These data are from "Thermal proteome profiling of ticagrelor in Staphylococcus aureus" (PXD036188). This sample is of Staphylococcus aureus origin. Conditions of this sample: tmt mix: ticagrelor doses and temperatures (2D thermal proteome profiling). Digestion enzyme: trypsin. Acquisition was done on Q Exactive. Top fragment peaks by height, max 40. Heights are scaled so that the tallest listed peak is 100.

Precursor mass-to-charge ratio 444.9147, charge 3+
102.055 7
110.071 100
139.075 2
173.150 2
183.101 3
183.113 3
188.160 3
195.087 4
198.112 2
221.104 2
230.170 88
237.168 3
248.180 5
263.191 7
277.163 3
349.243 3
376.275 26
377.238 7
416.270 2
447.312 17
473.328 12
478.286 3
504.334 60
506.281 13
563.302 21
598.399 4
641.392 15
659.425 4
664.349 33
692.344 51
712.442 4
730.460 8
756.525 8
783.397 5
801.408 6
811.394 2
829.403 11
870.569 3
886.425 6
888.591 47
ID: [TMT6plex]-FEGEHGAK[TMT6plex] [high, 99%]
Precursor mass error: -1.3 ppm
Share of listed intensity explained: 78%
Bonds covered: 7 of 7
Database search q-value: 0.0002
Precursor neutral mass: 1331.722 Da
Peak assignments:
102.055 7 imm(E)
110.071 100 imm(H)
139.075 2 none
173.150 2 none
183.101 3 none
183.113 3 none
188.160 3 none
195.087 4 int. HG
198.112 2 none
221.104 2 none
230.170 88 tag ion
237.168 3 none
248.180 5 none
263.191 7 none
277.163 3 none
349.243 3 a_1+
376.275 26 y_1+
377.238 7 b_1+
416.270 2 none
447.312 17 y_2+
473.328 12 none
478.286 3 a_2+
504.334 60 y_3+
506.281 13 b_2+
563.302 21 b_3+
598.399 4 none
641.392 15 y_4+
659.425 4 none
664.349 33 a_4+
692.344 51 b_4+
712.442 4 none
730.460 8 none
756.525 8 none
783.397 5 none
801.408 6 a_5+
811.394 2 b_5-H2O+
829.403 11 b_5+
870.569 3 none
886.425 6 b_6+
888.591 47 none